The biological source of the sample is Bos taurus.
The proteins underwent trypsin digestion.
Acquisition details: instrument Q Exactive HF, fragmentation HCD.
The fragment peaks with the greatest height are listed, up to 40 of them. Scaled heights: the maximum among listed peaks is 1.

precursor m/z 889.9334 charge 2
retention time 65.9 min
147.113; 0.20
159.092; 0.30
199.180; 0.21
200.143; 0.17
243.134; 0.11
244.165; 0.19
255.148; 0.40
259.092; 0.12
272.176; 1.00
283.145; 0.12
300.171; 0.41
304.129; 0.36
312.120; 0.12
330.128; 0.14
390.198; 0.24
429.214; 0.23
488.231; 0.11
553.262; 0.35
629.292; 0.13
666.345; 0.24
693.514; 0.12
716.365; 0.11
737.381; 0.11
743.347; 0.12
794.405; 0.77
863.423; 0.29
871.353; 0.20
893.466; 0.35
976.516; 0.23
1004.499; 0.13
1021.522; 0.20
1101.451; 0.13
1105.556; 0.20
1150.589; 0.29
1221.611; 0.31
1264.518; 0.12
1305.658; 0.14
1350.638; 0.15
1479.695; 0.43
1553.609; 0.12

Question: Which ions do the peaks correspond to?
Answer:
a2: 272.176
y7: 794.405
y13: 1479.695
b2: 300.171
y8: 893.466
y4: 553.262
y11: 1221.611
W immonium: 159.092
y5: 666.345
y3: 390.198
b3: 429.214
y1: 147.113
y9: 1021.522
y12: 1350.638
internal EEA: 330.128
b5: 629.292
y9-NH3: 1004.499
internal EE: 259.092
internal EEA-H2O: 312.120
internal LE: 243.134
y6: 737.381

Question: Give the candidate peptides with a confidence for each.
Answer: WLEEAEQVGALYNEK
Match probability: 99%
Could also be: none found

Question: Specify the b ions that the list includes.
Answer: b2, b3 and b5.

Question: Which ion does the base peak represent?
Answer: m/z 272.176 is assigned as a2, that is, the first 2 residues (WL), charge 1+, minus CO.

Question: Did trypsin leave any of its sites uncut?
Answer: None were missed.